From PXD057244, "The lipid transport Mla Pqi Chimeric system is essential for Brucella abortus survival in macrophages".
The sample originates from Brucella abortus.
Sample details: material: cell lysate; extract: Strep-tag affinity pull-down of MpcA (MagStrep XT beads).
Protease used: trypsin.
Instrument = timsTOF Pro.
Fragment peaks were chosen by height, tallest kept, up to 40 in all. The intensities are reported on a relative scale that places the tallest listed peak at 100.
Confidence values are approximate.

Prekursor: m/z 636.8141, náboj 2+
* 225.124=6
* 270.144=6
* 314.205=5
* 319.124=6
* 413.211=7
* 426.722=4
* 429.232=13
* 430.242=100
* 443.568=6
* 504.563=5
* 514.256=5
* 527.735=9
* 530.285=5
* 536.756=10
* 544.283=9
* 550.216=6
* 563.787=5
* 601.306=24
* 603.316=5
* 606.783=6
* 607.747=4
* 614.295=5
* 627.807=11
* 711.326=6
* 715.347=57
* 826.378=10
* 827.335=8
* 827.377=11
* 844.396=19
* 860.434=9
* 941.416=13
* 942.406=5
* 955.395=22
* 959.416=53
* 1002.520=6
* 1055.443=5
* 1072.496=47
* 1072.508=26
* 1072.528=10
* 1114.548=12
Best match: SILDENGNPGTR, probability 0.99
PTMs: none | Formula: C51H85N17O21 | Theoretical neutral mass: 1271.6106 Da | Error: +2.4 ppm | Explained intensity: 69% | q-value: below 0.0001 | Protein: 3-methylmercaptopropionyl-CoA dehydrogenase (BruAb2_0437, Q578S3) | Residues: 235-246 | Species: Brucella abortus | Precursor neutral mass: 1271.614 Da
What each peak is:
430.242  y4
715.347  y7
959.416  y9
1072.496  y10
601.306  y6
844.396  y8
429.232  b4
941.416  y9-H2O
827.377  y8-NH3
627.807  parent-H2O^2+
536.756  y10^2+
826.378  y8-H2O
544.283  y5
413.211  y4-NH3
711.326  b7-H2O
314.205  b3
942.406  y9-NH3